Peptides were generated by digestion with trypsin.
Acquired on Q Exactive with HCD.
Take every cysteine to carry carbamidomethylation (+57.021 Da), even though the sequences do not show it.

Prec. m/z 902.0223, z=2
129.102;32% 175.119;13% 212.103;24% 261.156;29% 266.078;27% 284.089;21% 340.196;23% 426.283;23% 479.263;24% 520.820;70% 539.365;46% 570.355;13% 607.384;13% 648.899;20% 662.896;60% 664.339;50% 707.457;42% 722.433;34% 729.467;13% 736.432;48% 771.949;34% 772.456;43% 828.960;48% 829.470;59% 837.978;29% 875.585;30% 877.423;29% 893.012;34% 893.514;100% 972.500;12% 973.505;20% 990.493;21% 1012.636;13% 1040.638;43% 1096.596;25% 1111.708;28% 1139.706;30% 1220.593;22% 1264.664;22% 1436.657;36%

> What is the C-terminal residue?
Lysine, K.

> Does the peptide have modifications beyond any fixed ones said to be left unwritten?
No reportable modification.

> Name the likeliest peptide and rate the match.
RLGVLPAPVHVGQFANK
Confidence in the match: 0.99
Next best: none

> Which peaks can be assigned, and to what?
- 129.10: y1-H2O
- 261.16: y2
- 426.28: b4
- 479.26: y4
- 520.82: b10 2+
- 539.37: b5
- 570.36: b11 2+
- 662.90: b13 2+
- 664.34: y6
- 707.46: b7
- 736.43: b14 2+
- 771.95: b15 2+
- 772.46: b15 2+ M+1
- 828.96: b16 2+
- 893.01: precursor-H2O 2+
- 893.51: precursor-NH3 2+
- 1012.64: a10
- 1040.64: b10
- 1096.60: y10
- 1111.71: a11
- 1139.71: b11
- 1264.66: y12

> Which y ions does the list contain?
y2, y4, y6, y10 and y12.

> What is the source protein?
ribose-phosphate diphosphokinase (NEMVEDRAFT_v1g238966, A7RKP7), residues 28 to 44.

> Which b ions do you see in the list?
b4, b5, b7, b10, b11, b13, b14, b15 and b16.

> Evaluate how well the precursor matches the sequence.
Theory gives m/z 902.0230; the error is then -0.8 ppm.